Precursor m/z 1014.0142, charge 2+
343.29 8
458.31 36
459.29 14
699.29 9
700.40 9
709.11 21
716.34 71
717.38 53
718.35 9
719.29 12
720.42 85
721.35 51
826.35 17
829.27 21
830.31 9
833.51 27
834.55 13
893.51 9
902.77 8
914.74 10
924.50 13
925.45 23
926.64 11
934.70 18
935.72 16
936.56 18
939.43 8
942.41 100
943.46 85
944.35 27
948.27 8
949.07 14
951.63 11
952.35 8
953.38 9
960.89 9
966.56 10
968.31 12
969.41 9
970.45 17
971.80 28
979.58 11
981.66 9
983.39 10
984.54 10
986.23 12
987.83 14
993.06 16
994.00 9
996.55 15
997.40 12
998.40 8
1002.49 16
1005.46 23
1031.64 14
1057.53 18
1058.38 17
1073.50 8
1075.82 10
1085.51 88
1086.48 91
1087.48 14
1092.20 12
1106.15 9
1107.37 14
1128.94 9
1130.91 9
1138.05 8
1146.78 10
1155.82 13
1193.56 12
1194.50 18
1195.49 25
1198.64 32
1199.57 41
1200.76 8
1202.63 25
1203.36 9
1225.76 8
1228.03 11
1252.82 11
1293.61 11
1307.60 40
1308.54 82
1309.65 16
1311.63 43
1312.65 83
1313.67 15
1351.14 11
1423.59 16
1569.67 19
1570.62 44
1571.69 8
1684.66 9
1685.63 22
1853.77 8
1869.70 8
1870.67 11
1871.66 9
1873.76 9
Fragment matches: 716.34 = y5, 829.27 = y6, 942.41 = y7, 1057.53 = y8, 1194.50 = y9, 1307.60 = y10, 1569.67 = y12, 1684.66 = y13, 343.29 = b1, 458.31 = b2, 720.42 = b4, 833.51 = b5, 970.45 = b6, 1085.51 = b7, 1198.64 = b8, 1311.63 = b9, 699.29 = y5-NH3, 924.50 = y7-H2O, 925.45 = y7-NH3, 952.35 = b6-H2O, 1293.61 = b9-H2O, 459.29 = b2 13C, 721.35 = b4 13C, 830.31 = y6 13C, 834.55 = b5 13C, 926.64 = y7-NH3 13C
Leading candidate: (tmt)-IDFDLHDLIPSC(nem)ER
Certainty: 99%
Intensity explained: 37%; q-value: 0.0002; Protein: Peroxisomal coenzyme A diphosphatase NUDT7 (Nudt7, Q99P30); Precursor neutral mass: 2026.014 Da

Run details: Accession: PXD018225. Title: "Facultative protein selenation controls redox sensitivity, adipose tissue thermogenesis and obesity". The biological source of the sample is Mus musculus. The proteins underwent trypsin digestion. Peptides were fragmented with CID and the spectra were recorded on LTQ Orbitrap Velos. Fragment masses are of low resolution, good to about 0.5 m/z.